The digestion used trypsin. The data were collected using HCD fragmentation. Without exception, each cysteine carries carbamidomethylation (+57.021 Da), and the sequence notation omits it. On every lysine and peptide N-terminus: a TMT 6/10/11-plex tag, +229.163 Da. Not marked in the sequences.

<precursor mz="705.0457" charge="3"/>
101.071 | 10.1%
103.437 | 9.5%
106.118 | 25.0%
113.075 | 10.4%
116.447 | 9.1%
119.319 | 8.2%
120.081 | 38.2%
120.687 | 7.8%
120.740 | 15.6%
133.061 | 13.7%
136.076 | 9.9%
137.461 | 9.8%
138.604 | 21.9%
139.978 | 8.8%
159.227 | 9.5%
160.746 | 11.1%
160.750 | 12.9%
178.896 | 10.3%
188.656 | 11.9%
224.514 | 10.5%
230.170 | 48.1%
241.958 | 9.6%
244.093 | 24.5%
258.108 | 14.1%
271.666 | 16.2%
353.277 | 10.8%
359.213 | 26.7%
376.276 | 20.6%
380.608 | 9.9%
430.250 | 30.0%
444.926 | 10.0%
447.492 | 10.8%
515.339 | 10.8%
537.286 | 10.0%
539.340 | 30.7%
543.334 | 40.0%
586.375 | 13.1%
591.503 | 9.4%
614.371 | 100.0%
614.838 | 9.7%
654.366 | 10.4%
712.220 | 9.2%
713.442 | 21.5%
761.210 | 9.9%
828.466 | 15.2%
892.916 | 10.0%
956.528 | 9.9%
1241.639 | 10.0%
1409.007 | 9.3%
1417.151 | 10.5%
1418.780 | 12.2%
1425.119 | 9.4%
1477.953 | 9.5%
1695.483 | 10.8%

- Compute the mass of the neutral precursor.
  2112.115 Da, obtained as 3 × (m/z − 1.00728).

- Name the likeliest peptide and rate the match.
  EAIAVDQELFNDYK, very high

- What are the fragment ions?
  imm(Q)	101.071
imm(F)	120.081
imm(Y)	136.076
cleaved tag	230.170
int DQ	244.093
int QE	258.108
b1	359.213
y1	376.276
b2	430.250
a3	515.339
y2	539.340
b3	543.334
a4	586.375
b4	614.371
y3	654.366
b5	713.442
b6	828.466
b7	956.528